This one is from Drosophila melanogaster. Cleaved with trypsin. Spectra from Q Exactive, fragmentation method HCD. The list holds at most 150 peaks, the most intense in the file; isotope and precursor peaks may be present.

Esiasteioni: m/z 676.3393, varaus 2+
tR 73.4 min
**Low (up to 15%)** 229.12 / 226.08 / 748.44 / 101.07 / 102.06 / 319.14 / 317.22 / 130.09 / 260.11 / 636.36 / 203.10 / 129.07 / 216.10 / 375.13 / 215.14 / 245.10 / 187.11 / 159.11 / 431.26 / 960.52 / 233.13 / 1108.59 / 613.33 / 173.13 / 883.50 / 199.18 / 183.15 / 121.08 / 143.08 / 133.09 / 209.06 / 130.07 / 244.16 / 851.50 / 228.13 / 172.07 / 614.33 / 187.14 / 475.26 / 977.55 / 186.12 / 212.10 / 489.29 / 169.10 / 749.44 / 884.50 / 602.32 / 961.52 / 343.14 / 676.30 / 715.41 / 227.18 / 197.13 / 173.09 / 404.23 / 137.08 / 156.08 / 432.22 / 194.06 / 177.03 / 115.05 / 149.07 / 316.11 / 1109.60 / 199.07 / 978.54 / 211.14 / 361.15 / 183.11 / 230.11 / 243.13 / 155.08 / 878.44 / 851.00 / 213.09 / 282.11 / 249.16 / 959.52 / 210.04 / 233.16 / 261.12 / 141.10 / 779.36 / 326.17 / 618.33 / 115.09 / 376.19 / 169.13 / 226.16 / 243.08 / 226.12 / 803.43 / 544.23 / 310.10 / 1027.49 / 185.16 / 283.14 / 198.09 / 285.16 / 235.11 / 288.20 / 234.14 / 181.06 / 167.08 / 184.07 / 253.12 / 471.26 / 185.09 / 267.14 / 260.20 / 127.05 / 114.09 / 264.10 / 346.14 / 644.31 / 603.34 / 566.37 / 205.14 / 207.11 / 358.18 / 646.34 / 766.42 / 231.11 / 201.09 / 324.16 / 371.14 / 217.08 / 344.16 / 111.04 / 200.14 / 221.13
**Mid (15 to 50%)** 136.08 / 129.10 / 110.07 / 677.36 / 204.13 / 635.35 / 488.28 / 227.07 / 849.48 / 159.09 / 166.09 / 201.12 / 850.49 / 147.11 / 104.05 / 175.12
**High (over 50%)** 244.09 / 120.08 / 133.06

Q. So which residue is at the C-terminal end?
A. Lysine, i.e. K.

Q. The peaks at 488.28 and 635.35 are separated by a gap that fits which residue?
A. Taking the difference yields 147.07, in agreement with phenylalanine (F), residue mass 147.07.

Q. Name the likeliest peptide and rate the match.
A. DQMQTLFGNIGK
Certainty: 99%

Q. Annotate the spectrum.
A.
Imm-Q	101.07
Imm-M	104.05
Imm-F	120.08
Imm-F M+1	121.08
y1-H2O	129.10
y1-NH3	130.09
y1	147.11
y2-H2O	186.12
y2-NH3	187.11
y2	204.13
y2 M+1	205.14
a2	216.10
b2-H2O	226.08
b2-NH3	227.07
b2	244.09
b2 M+1	245.10
internal GNI	285.16
y3	317.22
internal FGN	319.14
b3	375.13
y4	431.26
internal LFGN	432.22
y5-NH3	471.26
y5	488.28
y5 M+1	489.29
y6-NH3	618.33
y6	635.35
y6 M+1	636.36
y7	748.44
y7 M+1	749.44
y8	849.48
y8 M+1	850.49
y9-NH3	960.52
y9-NH3 M+1	961.52
y9	977.55
y10	1108.59
y10 M+1	1109.60

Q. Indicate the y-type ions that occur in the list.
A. y1, y2, y3, y4, y5, y6, y7, y8, y9 and y10.

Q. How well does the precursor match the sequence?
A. The computed m/z is 676.3374; the error is therefore +2.9 ppm.